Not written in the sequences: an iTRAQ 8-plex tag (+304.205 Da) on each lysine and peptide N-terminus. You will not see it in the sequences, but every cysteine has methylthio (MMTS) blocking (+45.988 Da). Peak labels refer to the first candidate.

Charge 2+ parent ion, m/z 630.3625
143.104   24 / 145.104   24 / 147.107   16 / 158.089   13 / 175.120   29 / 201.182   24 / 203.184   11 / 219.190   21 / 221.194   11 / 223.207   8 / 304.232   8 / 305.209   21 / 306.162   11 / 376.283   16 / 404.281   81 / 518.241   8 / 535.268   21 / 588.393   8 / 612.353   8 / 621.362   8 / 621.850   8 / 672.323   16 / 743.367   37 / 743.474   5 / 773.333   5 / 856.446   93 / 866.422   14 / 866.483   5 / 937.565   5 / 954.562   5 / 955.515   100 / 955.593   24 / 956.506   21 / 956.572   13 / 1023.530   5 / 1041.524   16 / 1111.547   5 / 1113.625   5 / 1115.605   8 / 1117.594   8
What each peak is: 175.120: y1 +R, 306.162: y2 +M, 535.268: y4 +TQ, 672.323: y5 +H, 743.367: y6 +A, 856.446: y7 +I, 404.281: b1 +V, 588.393: b3 +IA, 954.562: b6 +HTQ, 518.241: y4-17, 376.283: a1, 621.362: precursor-18^2+, 621.850: precursor-17^2+
Likeliest peptide: VIAHTQMR, confident
Modifications: only the fixed ones
Monoisotopic mass: 1258.7123 Da
Bonds covered: 6 of 7
Organism: Homo sapiens
Order not fixed by the main ion series: T5-Q6

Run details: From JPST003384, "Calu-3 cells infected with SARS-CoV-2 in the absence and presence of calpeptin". Origin (species): Homo sapiens. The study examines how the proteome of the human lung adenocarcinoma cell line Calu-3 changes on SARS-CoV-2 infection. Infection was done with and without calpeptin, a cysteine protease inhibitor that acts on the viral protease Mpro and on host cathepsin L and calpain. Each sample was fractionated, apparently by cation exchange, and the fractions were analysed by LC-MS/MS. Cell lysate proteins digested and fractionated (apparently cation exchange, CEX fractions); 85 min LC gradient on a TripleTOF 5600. The sample: strain: Calu-3; material: cells. Digestion protease: trypsin. Instrument used: TripleTOF 5600.